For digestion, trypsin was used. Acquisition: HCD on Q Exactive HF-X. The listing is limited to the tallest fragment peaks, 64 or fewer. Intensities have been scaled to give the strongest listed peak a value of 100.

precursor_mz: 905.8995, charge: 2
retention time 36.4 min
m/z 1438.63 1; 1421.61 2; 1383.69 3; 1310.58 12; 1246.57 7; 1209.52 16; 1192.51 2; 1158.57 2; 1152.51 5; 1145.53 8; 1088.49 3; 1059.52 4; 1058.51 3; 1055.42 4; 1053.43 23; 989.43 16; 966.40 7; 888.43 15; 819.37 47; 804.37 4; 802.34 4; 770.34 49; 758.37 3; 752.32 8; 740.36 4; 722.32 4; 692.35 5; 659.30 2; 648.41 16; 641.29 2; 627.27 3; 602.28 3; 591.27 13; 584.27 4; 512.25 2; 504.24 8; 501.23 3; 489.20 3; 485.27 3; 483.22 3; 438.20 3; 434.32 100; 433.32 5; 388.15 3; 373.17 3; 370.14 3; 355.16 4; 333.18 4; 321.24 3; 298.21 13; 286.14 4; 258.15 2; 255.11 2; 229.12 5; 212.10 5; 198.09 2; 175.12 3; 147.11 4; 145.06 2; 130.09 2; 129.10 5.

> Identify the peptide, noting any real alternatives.
* LDGSQTGVSM(ox)PMSGNGEK | 0.99

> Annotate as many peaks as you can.
819.37	y8
1053.43	y10
989.43	y10-CH4SO
1209.52	y12
591.27	y6
1310.58	y13
504.24	y5
1145.53	y12-CH4SO
1246.57	y13-CH4SO
966.40	y9
229.12	b2
129.10	y1-H2O
1152.51	y11
802.34	y8-NH3
286.14	b3
333.18	y3
355.16	b4-H2O
584.27	b6-H2O
740.36	b8-H2O
147.11	y1
483.22	b5-H2O
388.15	internal DGSQ
758.37	b8
501.23	b5
602.28	b6
373.17	b4
258.15	a3
641.29	b7-H2O
130.09	y1-NH3
659.30	b7
1421.61	y14-NH3
1438.63	y14

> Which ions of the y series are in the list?
y1, y3, y5, y6, y8, y9, y10, y11, y12, y13 and y14.

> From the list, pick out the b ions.
b2, b3, b4, b5, b6, b7 and b8.